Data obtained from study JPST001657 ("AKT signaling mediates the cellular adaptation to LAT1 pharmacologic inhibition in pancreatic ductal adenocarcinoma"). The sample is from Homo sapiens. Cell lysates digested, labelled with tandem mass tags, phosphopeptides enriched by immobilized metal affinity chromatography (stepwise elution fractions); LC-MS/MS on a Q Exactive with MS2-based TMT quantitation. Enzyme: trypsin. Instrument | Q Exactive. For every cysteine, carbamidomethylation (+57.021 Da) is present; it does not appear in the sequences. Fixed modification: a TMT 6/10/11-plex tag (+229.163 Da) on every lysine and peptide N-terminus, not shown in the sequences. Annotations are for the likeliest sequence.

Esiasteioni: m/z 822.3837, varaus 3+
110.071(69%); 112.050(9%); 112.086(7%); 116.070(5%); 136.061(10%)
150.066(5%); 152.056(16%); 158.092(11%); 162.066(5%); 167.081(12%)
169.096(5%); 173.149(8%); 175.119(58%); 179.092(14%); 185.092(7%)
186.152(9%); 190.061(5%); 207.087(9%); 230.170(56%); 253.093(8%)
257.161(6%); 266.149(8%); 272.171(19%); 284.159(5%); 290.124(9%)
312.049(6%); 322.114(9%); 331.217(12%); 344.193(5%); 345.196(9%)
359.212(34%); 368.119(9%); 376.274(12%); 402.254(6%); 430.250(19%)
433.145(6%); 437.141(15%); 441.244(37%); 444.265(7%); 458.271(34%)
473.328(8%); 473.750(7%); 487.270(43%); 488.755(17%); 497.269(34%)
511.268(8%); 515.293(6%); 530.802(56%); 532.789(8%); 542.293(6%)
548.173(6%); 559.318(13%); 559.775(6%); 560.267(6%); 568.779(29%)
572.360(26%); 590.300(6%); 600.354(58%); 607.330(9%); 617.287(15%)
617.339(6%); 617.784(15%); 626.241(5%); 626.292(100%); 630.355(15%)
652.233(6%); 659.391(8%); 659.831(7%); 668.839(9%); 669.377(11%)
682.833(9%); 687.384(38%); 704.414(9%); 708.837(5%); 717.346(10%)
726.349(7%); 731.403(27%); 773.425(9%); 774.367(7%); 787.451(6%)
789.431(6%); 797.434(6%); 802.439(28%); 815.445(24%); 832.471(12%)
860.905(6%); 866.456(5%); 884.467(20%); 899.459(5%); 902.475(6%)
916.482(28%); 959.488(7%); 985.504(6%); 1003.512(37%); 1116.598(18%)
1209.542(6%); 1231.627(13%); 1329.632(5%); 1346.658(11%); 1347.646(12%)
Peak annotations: y1 +R 175.119 | y4 +PSV 458.271 | y5 +T 559.318 | y6 +A 630.355 | y7 +T 731.403 | y8 +A 802.439 | y9 +N 916.482 | y10 +S 1003.512 | y11 +L 1116.598 | y12 +D 1231.627 | y13 +D 1346.658 | b1 +E 359.212 | b2 +A 430.250 | b3 +G 487.270 | b4 +L 600.354 | b5 +S 687.384 | b6 +Q 815.445 | y1-NH3 158.092 | y2-NH3 257.161 | y3-NH3 344.193 | y4-NH3 441.244 | y5-NH3 542.293 | y9-NH3 899.459 | y10-H2O 985.504 | y13-NH3 1329.632 | b5-H2O 669.377 | b6-H2O 797.434 | b7-H3PO4 884.467 | b8-H3PO4^2 511.268 | b9-H3PO4^2 568.779 | b10-H3PO4^2 626.292 | b11-H3PO4^2 682.833 | b12-H3PO4^2 726.349 | a1 331.217 | a2 402.254 | a4 572.360 | a5 659.391 | a6 787.451 | internal PS-H2O 167.081 | internal PS 185.092 | internal HD 253.093 | internal PSV-H2O 266.149 | internal PSV 284.159 | internal HDD 368.119 | immonium H 110.071 | immonium R-NH3 112.086 | whole tag 230.170
Suggested sequence: EAGLSQS(+79.97)HDDLSNATATPSVR
Confidence: good
Modifications: phosphorylation on S7; Formula: C95[13C]4H163N29[15N]O41P; Intensity explained: 66%; Cleavages seen: 17 of 20; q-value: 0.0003; From protein: Phospholipid transfer protein C2CD2L (C2CD2L, O14523); Measured neutral mass: 2464.129 Da; Order not shown by the fragments: S7-H8, P18-V20